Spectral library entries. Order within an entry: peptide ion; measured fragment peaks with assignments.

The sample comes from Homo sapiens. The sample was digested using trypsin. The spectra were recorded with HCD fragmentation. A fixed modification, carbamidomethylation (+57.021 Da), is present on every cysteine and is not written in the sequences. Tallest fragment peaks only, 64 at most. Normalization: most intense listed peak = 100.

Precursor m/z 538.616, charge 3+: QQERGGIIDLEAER
(110.072,3%),
(129.103,5%),
(143.119,11%) [int(GI-CO)],
(158.093,3%) [y1-NH3],
(171.114,6%) [int(GI)],
(175.120,20%) [y1],
(201.124,10%) [int(ID-CO)],
(228.135,6%) [int(GGI)],
(229.119,11%) [int(ID)],
(240.099,4%) [b2-NH3],
(299.063,11%),
(299.209,4%),
(301.061,12%),
(304.162,3%) [y2],
(319.655,5%) [b6-H2O²⁺],
(320.148,3%) [b6-NH3²⁺],
(358.169,4%),
(362.199,9%),
(371.206,4%),
(375.201,27%) [y3],
(376.694,3%) [b7-NH3²⁺],
(417.038,7%),
(432.739,5%) [b8-H2O²⁺],
(464.960,3%),
(484.326,12%),
(486.232,6%) [y4-H2O],
(490.254,28%) [b9-H2O²⁺],
(499.265,3%),
(504.244,41%) [y4],
(505.108,4%),
(516.263,3%),
(526.611,4%),
(526.939,8%),
(532.612,100%) [parent-H2O³⁺],
(546.795,4%) [b10-H2O²⁺],
(611.316,5%) [b11-H2O²⁺],
(614.839,3%) [y11²⁺],
(617.328,43%) [y5],
(619.265,3%),
(620.273,4%),
(621.275,5%),
(639.288,33%) [b6-NH3],
(656.315,7%) [b6],
(679.359,15%) [y12²⁺],
(714.363,5%),
(715.333,3%) [y6-NH3],
(723.392,3%),
(724.377,16%),
(732.356,77%) [y6],
(734.876,3%) [y13-NH3²⁺],
(735.352,3%),
(741.401,10%) [a7],
(743.391,9%) [y13²⁺],
(747.332,5%),
(748.332,13%),
(751.396,4%) [b7-H2O],
(752.372,52%) [b7-NH3],
(769.399,21%) [b7],
(845.439,16%) [y7],
(865.455,5%) [b8-NH3],
(903.424,3%),
(904.426,13%),
(980.485,16%) [b9-NH3],
(997.511,6%) [b9]
Posterior probability: 99%

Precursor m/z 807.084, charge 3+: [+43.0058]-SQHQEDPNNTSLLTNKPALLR
(147.113,7%),
(150.014,6%),
(171.077,8%),
(175.118,18%) [y1],
(190.524,6%),
(196.131,7%),
(200.135,7%),
(266.124,8%) [int(QH)],
(270.181,9%),
(328.606,8%),
(396.160,16%) [b3],
(507.182,10%),
(534.404,11%),
(547.212,9%) [b9²⁺],
(559.743,9%),
(560.251,10%),
(560.500,12%),
(560.675,47%),
(560.744,88%),
(560.814,98%),
(560.883,67%),
(560.962,38%),
(561.035,22%),
(561.210,12%),
(569.377,100%) [y5],
(581.281,11%),
(588.737,16%) [b10-H2O²⁺],
(597.741,33%) [b10²⁺],
(653.263,11%) [b5],
(697.477,10%) [y6],
(715.374,29%),
(721.047,19%) [y19³⁺],
(725.278,11%),
(768.281,66%) [b6],
(787.075,17%),
(792.749,46%),
(795.740,14%),
(801.406,19%) [parent-NH3³⁺],
(801.741,50%) [parent-NH3³⁺ isotope],
(811.516,43%) [y7],
(826.475,73%) [y15²⁺],
(826.978,85%) [y15²⁺ isotope],
(828.523,14%),
(884.494,17%),
(912.558,91%) [y8],
(948.512,33%) [y17²⁺],
(995.023,14%),
(1004.532,18%),
(1012.548,33%) [y18²⁺],
(1025.650,61%) [y9],
(1043.500,15%),
(1044.509,17%),
(1081.080,12%) [y19²⁺],
(1081.558,12%),
(1138.752,13%) [y10],
(1225.756,20%) [y11],
(1271.649,13%),
(1936.957,10%),
(2285.894,11%)
Posterior probability: 99%